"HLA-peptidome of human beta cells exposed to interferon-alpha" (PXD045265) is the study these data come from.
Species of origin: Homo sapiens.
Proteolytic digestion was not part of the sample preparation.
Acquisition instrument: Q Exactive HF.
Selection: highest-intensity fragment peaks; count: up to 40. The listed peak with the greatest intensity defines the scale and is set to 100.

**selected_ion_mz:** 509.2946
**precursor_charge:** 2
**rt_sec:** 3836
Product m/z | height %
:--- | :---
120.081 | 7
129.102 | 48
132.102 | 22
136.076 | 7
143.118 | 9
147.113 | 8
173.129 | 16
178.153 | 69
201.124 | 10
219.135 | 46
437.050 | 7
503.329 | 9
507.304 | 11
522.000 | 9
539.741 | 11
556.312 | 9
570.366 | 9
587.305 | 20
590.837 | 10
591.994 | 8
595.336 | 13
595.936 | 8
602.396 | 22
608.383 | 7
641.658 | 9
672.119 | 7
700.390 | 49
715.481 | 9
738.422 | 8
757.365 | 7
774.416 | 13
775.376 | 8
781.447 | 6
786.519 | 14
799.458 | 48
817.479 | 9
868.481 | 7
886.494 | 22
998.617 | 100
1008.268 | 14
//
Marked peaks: 700.390 -> b6, 799.458 -> b7, 219.135 -> y2, 132.102 -> y1, 886.494 -> b8, 587.305 -> b5, 201.124 -> y2-18, 868.481 -> b8-18, 781.447 -> b7-18
Top hit: KELSELVSI
Probability correct: 0.98
Modifications: none
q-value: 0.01
Protein: Inactive phospholipase C-like protein 2 (PLCL2, Q9UPR0)
Protein positions: 616-624
Neutral mass: 1016.575 Da
Order not shown by the fragments: K1-E5